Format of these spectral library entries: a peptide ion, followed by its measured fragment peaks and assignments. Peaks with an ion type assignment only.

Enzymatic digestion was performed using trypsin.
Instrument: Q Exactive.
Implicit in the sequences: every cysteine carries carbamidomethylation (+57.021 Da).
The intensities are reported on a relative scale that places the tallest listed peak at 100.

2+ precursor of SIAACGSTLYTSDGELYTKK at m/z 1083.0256
1304.638, 100 y11; 1141.573, 82 y10;
1662.812, 53 y15; 838.468, 53 y7;
1417.723, 51 y12; 272.160, 51 b3;
1822.843, 45 y16; 173.128, 34 a2;
201.123, 32 b2; 1518.778, 23 y13;
1040.526, 22 y9; 539.320, 20 y4;
652.403, 18 y5; 343.198, 17 b4;
376.256, 8 y3; 1605.806, 8 y14;
325.188, 7 b4-H2O; 953.491, 7 y8;
230.150, 7 internal-TK; 275.208, 6 y2;
730.319, 6 b8-H2O; 305.092, 5 internal-CGS;
1399.707, 5 y12-H2O; 303.112, 4 internal-AAC;
218.059, 4 internal-CG; 287.081, 4 internal-CGS-H2O;
542.241, 3 b6-H2O; 257.197, 3 y2-H2O;
378.203, 3 internal-TLY; 254.150, 3 b3-H2O;
315.203, 2 a4
Probability: 99%

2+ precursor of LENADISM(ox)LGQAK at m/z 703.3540
750.383, 100 y7; 215.139, 93 a2;
686.385, 90 y7-CH4SO; 243.134, 72 b2;
978.493, 67 y9; 914.495, 60 y9-CH4SO;
403.230, 56 y4; 1099.573, 52 y11-CH4SO;
186.088, 49 internal-NA; 799.468, 48 y8-CH4SO;
516.314, 47 y5; 863.465, 45 y8;
1163.572, 45 y11; 985.534, 41 y10-CH4SO;
357.177, 33 b3; 1049.528, 26 y10;
158.093, 23 internal-NA-CO; 663.350, 22 y6;
218.150, 21 y2; 147.113, 21 y1;
599.353, 21 y6-CH4SO; 129.102, 20 y1-H2O;
301.115, 17 internal-NAD; 299.171, 16 internal-LGQ;
226.082, 15 internal-EN-H2O; 102.056, 12 imm(E);
244.093, 12 internal-EN; 543.240, 12 b5;
329.183, 10 a3; 130.086, 9 y1-NH3;
346.210, 8 y3; 201.123, 7 y2-NH3;
526.214, 7 b5-NH3; 414.199, 7 internal-NADI;
386.203, 7 y4-NH3; 428.215, 5 b4;
1146.552, 4 y11-NH3; 348.159, 4 internal-ISM(ox);
328.198, 4 y3-H2O; 229.118, 4 internal-DI;
235.075, 4 internal-SM(ox); 300.157, 3 internal-ADI;
400.220, 3 a4
Probability: 99%